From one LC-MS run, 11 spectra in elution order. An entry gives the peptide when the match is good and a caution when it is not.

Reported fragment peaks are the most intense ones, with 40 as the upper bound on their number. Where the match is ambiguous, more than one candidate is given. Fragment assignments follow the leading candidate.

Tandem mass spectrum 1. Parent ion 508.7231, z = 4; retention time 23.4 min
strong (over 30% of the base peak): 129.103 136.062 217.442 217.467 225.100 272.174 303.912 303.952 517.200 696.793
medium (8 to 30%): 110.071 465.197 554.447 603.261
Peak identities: 517.200: y8^2, 696.793: y11^2, 603.261: y15^3, 225.100: b2, 129.103: y1-18, 110.071: H immonium
Ranking: {"SHTGEKPYVC(cam)EHEGC(cam)NK": 0.60}

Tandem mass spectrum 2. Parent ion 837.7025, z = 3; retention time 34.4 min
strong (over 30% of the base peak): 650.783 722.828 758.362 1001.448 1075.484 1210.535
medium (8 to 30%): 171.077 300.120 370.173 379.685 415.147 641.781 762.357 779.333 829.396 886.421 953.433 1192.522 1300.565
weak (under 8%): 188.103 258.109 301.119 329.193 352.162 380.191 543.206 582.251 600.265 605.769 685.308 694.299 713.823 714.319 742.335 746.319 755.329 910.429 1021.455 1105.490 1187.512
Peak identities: no assignments
Ranking: no peptide assigned

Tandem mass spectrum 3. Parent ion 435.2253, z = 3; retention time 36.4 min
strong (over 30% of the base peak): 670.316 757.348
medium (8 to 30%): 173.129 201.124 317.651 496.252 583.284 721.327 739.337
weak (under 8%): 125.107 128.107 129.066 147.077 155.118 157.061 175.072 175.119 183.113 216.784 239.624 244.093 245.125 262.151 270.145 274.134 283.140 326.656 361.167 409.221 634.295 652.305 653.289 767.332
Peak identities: no assignments
Ranking: no confident match

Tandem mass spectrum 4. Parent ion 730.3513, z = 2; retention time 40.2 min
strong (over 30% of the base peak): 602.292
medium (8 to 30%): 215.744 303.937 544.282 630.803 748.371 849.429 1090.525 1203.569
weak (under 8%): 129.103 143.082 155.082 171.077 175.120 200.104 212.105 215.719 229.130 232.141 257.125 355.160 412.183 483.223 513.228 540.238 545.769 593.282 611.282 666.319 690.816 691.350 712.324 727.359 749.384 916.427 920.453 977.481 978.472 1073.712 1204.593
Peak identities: 175.120: y1, 748.371: y7, 849.429: y8, 920.453: y9, 540.238: b4, 611.282: b5, 712.324: b6
Ranking: {"MHRDATDSSGARR": 0.45}

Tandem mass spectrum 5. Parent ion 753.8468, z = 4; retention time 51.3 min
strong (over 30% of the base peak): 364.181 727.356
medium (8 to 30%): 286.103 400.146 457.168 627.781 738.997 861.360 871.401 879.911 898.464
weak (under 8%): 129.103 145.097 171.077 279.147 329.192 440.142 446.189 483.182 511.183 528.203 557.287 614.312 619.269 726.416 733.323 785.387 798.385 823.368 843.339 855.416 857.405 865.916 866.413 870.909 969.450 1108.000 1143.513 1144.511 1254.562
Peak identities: no assignments
Ranking: none found

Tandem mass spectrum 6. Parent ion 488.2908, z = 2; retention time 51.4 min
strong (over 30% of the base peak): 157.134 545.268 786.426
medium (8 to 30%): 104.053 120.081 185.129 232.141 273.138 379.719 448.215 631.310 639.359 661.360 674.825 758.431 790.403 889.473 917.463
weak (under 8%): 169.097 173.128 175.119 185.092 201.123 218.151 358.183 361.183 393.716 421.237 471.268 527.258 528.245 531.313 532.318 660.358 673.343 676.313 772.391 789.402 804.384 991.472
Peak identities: no assignments
Ranking: none found
Some peaks fit a peptide that may have been co-isolated: LSNRPAFMPSEGR (3+), giving 175.119: y1, 201.123: b2, 232.141: y2, 361.183: y3, 448.215: y4, 471.268: b4, 545.268: y5, 639.359: b6, 676.313: y6, 786.426: b7, 917.463: b8, 991.472: y9

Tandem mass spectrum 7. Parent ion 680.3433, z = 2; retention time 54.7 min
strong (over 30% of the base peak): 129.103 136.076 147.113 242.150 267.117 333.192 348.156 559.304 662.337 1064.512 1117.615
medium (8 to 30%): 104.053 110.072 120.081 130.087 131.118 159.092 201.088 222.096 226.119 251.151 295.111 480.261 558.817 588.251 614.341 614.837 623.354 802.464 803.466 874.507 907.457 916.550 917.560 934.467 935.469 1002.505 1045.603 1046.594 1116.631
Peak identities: no assignments
Ranking: no reliable match

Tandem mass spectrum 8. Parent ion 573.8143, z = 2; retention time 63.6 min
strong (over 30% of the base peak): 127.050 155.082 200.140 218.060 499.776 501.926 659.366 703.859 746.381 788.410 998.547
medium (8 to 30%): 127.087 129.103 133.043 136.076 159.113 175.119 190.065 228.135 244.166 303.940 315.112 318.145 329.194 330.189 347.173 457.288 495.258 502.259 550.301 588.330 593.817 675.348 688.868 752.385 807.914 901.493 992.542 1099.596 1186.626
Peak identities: no assignments
Ranking: unidentified
Some peaks fit a peptide that may have been co-isolated: C(cam)GPGYSTPLEAMKGPR (3+), giving 175.119: y1, 218.060: b2, 315.112: b3, 329.194: y3, 457.288: y4, 588.330: y5, 659.366: y6, 788.410: y7, 901.493: y8, 998.547: y9, 1099.596: y10, 1186.626: y11

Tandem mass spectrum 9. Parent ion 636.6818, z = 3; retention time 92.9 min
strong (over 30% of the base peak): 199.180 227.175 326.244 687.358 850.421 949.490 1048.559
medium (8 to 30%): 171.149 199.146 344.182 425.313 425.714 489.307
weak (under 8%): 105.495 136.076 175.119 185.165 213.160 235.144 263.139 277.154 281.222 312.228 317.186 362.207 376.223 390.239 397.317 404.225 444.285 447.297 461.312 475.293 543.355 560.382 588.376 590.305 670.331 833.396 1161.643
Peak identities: 175.119: y1, 404.225: y4, 1048.559: y10, 1161.643: y11
Ranking: {"LPSHKPSLTQRTASTAGR": 0.45}

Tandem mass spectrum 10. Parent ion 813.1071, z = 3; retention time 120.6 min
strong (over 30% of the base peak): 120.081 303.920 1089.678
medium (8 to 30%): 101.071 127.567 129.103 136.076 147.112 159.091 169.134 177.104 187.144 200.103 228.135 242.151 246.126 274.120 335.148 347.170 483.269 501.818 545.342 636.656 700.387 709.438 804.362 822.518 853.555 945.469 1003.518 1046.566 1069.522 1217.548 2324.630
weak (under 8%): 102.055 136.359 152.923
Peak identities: 147.112: y1, 483.269: y4, 709.438: y6, 822.518: y7, 1089.678: y10, 545.342: y10^2, 200.103: b2, 347.170: b3, 129.103: y1-18, 101.071: a1, 102.055: E immonium, 120.081: F immonium
Ranking: {"QAFLDELESSDLPVALLLAQHK": 0.90}
Chemical formula: C110H177N27O35
Monoisotopic mass: 2436.2900 Da
Matched intensity: 39%
Bonds covered: 7 of 21
From protein: CDK-activating kinase assembly factor MAT1 (Mnat1, P51949)
Protein positions: 181-202
Residues the ladder does not order: Q1-A2, L4-L12, P13-A15, A19-H21

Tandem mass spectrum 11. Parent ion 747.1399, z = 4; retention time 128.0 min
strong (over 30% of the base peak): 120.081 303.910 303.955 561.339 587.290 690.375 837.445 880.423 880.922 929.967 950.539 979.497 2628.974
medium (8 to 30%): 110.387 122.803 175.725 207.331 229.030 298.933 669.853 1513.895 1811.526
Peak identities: no assignments
Ranking: no confident match

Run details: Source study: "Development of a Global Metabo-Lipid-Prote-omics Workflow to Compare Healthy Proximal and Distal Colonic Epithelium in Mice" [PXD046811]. Sampled organism(s): Mus musculus. Recorded for this sample: genotype: wild type; health: healthy. The protease used was trypsin. Spectra were acquired by HCD fragmentation; the instrument was Q Exactive HF-X.